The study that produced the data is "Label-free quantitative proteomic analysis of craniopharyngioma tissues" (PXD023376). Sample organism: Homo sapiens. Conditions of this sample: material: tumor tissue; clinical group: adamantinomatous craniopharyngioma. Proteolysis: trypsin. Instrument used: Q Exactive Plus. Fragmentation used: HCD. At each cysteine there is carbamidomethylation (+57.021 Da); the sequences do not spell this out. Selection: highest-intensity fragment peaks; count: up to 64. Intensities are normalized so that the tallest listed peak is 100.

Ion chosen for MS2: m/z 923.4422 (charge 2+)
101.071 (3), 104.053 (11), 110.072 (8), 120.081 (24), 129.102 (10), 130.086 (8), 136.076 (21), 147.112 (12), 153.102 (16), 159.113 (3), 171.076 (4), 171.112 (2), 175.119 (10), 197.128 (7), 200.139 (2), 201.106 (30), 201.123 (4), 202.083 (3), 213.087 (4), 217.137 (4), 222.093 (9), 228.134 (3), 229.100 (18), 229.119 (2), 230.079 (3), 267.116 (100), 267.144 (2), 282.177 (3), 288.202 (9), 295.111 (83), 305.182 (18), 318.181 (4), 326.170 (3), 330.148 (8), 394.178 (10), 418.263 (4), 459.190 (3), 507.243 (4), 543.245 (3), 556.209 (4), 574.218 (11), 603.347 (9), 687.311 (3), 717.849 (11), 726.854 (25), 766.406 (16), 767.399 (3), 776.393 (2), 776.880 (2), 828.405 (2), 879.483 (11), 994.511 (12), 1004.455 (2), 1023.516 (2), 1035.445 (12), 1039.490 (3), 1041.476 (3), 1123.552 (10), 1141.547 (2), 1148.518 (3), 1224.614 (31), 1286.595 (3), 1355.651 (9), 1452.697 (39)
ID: MYVPMTEDIYNAISAK, confident
Formula: C82H128N18O26S2; Theoretical neutral mass: 1844.8689 Da; Share of listed intensity explained: 76%; Taxon: Homo sapiens; Residues the ladder does not order: M1-Y2, N11-A12, S14-A15
Identified fragments: 267.12 -> a2, 295.11 -> b2, 1452.70 -> y13, 1224.61 -> y11, 201.11 -> PM-28 internal, 726.85 -> y13^2+, 136.08 -> imm. Y, 305.18 -> y3, 229.10 -> PM internal, 766.41 -> y7, 147.11 -> y1, 994.51 -> y9, 574.22 -> PMTED internal, 879.48 -> y8, 717.85 -> y13-18^2+, 104.05 -> imm. M, 1123.55 -> y10, 394.18 -> b3, 129.10 -> y1-18, 1355.65 -> y12, 603.35 -> y6, 330.15 -> PMT internal, 130.09 -> y1-17, 197.13 -> VP internal, 201.12 -> y2-17, 418.26 -> y4, 459.19 -> PMTE internal, 229.12 -> DI internal, 776.39 -> y14^2+, 200.14 -> y2-18